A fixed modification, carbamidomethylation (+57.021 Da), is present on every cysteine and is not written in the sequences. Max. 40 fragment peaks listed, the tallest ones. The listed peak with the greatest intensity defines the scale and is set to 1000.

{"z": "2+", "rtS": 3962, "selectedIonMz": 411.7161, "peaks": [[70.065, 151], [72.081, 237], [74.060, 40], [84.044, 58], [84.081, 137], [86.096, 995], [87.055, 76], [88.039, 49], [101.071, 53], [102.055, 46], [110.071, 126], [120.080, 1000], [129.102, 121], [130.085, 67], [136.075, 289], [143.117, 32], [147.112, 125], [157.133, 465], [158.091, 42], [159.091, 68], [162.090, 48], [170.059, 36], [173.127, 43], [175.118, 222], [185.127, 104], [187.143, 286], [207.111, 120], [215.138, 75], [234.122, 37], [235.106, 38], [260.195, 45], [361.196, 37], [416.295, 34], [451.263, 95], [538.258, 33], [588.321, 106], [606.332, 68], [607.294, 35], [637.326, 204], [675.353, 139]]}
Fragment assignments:
175.118 → y1
588.321 → y5
235.106 → b2
158.091 → y1-NH3
207.111 → a2
84.044 → imm E-H2O
102.055 → imm E
120.080 → imm F
Peptide call: SFREAGR [70%]

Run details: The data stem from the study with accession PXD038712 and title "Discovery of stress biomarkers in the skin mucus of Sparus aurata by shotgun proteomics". Source species: Sparus aurata. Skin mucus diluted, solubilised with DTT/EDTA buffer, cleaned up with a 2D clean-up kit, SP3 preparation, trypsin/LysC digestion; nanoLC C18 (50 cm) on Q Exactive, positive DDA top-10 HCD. Experimental condition: material: skin mucus; treatment: hypoxia. Protein cleavage by trypsin. For these measurements the instrument was Q Exactive.